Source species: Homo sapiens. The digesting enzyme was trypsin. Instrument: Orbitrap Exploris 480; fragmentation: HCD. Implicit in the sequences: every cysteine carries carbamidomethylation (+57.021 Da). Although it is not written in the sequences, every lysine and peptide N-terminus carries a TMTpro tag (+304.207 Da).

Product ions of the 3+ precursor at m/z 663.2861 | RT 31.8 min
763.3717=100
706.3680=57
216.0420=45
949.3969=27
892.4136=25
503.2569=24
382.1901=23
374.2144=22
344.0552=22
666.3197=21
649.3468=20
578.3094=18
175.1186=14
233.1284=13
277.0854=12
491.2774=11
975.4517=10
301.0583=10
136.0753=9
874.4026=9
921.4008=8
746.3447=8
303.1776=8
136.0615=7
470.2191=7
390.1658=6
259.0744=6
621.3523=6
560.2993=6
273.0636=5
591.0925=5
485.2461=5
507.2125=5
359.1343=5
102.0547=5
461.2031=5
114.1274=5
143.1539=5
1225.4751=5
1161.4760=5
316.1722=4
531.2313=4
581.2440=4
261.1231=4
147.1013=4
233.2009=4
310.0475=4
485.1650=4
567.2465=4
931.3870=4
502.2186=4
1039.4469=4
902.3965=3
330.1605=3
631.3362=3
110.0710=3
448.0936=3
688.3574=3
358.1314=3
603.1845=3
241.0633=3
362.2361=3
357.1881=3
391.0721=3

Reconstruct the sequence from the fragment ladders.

Precursor m/z = 663.2861, charge = 3+, neutral mass = 1986.836 Da.

Series: y; read from: C-terminus; start: water plus a proton (19.018):
y1 175.1186: +156.1008 = R
y2 303.1776: +128.0590 = Q
y3 374.2144: +71.0368 = A
y4 503.2569: +129.0425 = E
y5 666.3197: +163.0628 = Y
y6 763.3717: +97.0520 = P
y7 892.4136: +129.0419 = E
y8 1039.4469: +147.0333 = M(+15.99)
From the last y ion up to MH+: 948.40 = an unread stretch

b series, N-terminal residue first, counted from a proton (1.007):
b1 362.2361: +361.2288 = G with the terminal +304.21
b2 491.2774: +129.0413 = E
b3 578.3094: +87.0320 = S
b4 649.3468: +71.0374 = A
b5 706.3680: +57.0212 = G
b6 949.3969: +243.0289 = Y(+79.97)
b8 1225.4751: +276.0782 = a gap that may be E + M(+15.99) (this step gives no order)

The matching sequence is GESAGY(ph)M(ox)EPYEAQR, which has a calculated mass of 1986.836 Da.

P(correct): 99%
Labelled peaks: 175.1186 [y1], 303.1776 [y2], 374.2144 [y3], 503.2569 [y4], 666.3197 [y5], 763.3717 [y6], 382.1901 [y6(2+)], 892.4136 [y7], 1039.4469 [y8], 362.2361 [b1], 491.2774 [b2], 578.3094 [b3], 649.3468 [b4], 706.3680 [b5], 949.3969 [b6], 1225.4751 [b8], 357.1881 [y3-NH3], 485.2461 [y4-H2O], 746.3447 [y6-NH3], 874.4026 [y7-H2O], 975.4517 [y8-CH4SO], 560.2993 [b3-H2O], 631.3362 [b4-H2O], 688.3574 [b5-H2O], 931.3870 [b6-H2O], 1161.4760 [b8-CH4SO], 621.3523 [a4], 921.4008 [a6], 233.1284 [int PY-CO], 259.0744 [int M(ox)E-H2O], 261.1231 [int PY], 273.0636 [int GY(ph)-CO], 277.0854 [int M(ox)E], 301.0583 [int GY(ph)], 390.1658 [int EPY], 391.0721 [int Y(ph)M(ox)], 448.0936 [int GY(ph)M(ox)], 461.2031 [int PYEA], 102.0547 [Imm-E], 136.0753 [Imm-Y], 216.0420 [Imm-Y(ph)]